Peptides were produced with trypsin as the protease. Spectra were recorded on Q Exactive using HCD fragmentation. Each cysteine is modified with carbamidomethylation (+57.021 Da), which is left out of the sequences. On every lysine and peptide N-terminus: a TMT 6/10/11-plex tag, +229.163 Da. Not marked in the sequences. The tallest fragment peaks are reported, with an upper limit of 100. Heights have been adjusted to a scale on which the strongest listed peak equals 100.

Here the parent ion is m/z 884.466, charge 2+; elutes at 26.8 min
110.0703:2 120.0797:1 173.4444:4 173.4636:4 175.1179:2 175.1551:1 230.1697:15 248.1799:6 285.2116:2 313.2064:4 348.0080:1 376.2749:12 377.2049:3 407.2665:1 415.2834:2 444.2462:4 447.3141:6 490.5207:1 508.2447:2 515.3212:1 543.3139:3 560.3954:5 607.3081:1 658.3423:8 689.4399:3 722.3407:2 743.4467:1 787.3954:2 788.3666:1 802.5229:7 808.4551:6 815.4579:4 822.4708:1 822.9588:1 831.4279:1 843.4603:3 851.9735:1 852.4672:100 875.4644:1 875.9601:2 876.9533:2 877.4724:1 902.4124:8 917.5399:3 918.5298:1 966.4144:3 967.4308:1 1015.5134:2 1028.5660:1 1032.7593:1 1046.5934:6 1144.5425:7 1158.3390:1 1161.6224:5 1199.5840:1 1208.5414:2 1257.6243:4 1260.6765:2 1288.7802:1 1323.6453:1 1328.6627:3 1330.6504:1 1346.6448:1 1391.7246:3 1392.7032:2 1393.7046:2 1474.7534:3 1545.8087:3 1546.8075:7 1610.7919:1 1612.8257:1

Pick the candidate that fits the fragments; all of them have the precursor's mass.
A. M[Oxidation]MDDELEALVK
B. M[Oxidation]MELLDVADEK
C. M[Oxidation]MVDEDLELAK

C, peptide M[Oxidation]MVDEDLELAK.

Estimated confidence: 0.99
Assignments: {"y1+": 376.2749, "y2+": 447.3141, "y3+": 560.3954, "y4+": 689.4399, "y5+": 802.5229, "y6+": 917.5399, "y7+": 1046.5934, "y8+": 1161.6224, "y9+": 1260.6765, "y10+": 1391.7246, "b1+": 377.2049, "b2+": 508.2447, "b3+": 607.3081, "b4+": 722.3407, "b6+": 966.4144, "b8+": 1208.5414, "b2-CH4SO+": 444.2462, "b3-CH4SO+": 543.3139, "b4-CH4SO+": 658.3423, "b6-CH4SO+": 902.4124, "b8-CH4SO+": 1144.5425, "b9-CH4SO+": 1257.6243, "b10-CH4SO+": 1328.6627, "precursor-CH4SO++": 852.4672, "precursor-H2O++": 875.4644, "precursor-NH3++": 875.9601, "cleaved tag": 230.1697}